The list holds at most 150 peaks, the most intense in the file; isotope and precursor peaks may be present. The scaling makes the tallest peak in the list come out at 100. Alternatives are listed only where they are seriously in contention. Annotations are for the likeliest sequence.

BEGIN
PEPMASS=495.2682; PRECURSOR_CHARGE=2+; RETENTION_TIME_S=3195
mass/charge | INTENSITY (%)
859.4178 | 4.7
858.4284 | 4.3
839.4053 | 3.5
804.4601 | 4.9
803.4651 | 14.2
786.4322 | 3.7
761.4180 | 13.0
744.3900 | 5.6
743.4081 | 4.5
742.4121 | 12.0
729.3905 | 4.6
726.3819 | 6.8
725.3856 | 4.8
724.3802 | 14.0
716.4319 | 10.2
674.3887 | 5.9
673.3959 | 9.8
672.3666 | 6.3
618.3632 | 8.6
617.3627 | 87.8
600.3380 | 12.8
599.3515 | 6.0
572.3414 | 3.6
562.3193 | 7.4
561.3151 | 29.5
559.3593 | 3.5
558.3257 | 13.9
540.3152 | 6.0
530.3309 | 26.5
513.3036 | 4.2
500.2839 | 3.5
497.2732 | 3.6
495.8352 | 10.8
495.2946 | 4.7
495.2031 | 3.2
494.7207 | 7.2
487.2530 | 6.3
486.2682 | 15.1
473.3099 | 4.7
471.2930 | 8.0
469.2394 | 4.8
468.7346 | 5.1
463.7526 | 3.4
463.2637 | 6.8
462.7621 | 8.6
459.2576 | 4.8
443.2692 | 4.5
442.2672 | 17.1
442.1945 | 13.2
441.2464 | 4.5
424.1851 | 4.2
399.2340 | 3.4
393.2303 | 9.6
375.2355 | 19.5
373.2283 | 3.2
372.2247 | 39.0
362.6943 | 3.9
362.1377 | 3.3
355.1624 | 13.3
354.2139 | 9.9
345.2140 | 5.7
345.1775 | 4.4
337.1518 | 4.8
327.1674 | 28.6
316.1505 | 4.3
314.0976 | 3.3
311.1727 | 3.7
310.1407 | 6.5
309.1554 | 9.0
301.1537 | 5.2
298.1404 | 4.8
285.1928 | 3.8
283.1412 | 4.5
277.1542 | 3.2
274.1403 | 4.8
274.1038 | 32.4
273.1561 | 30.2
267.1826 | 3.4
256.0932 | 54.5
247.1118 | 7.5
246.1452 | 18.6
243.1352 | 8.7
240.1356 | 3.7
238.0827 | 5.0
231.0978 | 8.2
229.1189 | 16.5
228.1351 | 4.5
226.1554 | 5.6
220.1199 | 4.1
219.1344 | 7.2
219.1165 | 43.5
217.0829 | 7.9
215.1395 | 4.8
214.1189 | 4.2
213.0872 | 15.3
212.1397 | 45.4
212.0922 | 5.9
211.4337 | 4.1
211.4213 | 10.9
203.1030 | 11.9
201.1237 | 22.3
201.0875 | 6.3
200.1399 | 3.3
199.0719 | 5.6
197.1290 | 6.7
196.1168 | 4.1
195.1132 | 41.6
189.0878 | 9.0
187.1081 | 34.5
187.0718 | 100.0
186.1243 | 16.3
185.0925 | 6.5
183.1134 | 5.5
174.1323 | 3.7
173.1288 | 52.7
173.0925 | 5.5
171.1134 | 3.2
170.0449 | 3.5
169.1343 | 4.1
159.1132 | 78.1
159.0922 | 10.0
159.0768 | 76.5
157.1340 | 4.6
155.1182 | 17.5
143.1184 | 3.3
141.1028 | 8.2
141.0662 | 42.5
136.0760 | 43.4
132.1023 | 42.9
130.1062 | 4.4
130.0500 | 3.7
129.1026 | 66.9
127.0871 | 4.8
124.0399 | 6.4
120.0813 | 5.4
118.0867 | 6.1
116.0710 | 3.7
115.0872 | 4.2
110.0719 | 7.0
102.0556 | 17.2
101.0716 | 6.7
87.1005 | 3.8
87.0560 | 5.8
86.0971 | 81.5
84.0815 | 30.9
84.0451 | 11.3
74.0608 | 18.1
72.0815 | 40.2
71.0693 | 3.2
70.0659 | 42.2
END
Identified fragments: [(132.1023, "y1 +L"), (246.1452, "y2 +N"), (345.2140, "y3 +V"), (473.3099, "y4 +K"), (530.3309, "y5 +G"), (617.3627, "y6 +S"), (716.4319, "y7 +V"), (803.4651, "y8 +S"), (187.0718, "b2 +GE"), (274.1038, "b3 +S"), (744.3900, "b8"), (858.4284, "b9 +N"), (228.1351, "y2-H2O"), (229.1189, "y2-NH3"), (513.3036, "y5-NH3"), (599.3515, "y6-H2O"), (600.3380, "y6-NH3"), (786.4322, "y8-NH3"), (393.2303, "y8-H2O++"), (256.0932, "b3-H2O"), (355.1624, "b4-H2O"), (442.1945, "b5-H2O"), (726.3819, "b8-H2O"), (159.0768, "a2"), (273.1561, "int(SGK)"), (274.1403, "int(SVS)"), (285.1928, "int(GKV)"), (298.1404, "int(ESV-H2O)"), (316.1505, "int(ESV)"), (372.2247, "int(VSGK)"), (399.2340, "int(GKVN)"), (72.0815, "immonium V"), (84.0451, "immonium E-H2O"), (84.0815, "immonium K-NH3"), (86.0971, "immonium L/I"), (87.0560, "immonium N"), (102.0556, "immonium E"), (87.1005, "immonium L/I isotope"), (373.2283, "int(VSGK) isotope"), (618.3632, "y6 isotope")]
Sequence: GESVSGKVNL - almost certain
Mass error: +3.0 ppm | Share of listed intensity explained: 42% | Backbone bonds with an ion: 8 of 9 | Species: Homo sapiens | Order not fixed by the main ion series: G1-E2

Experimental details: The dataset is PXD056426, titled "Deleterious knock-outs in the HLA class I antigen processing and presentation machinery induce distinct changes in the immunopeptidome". organism=Homo sapiens. HLA-I complexes immunoprecipitated with cross-linked W6/32 antibody from 10^8 cells, C18 desalting, iRT spike-in; Easy-nLC 1200 with 450 mm C18 column, 120 min gradient, Q Exactive HF-X, DDA Top20 and DIA. Recorded for this sample: strain: HAP1; material: cultured cells; extract: HLA class I immunopeptides (W6/32 immunoprecipitation). Peptides analyzed as is, no protease digest. Fragmentation was done with HCD.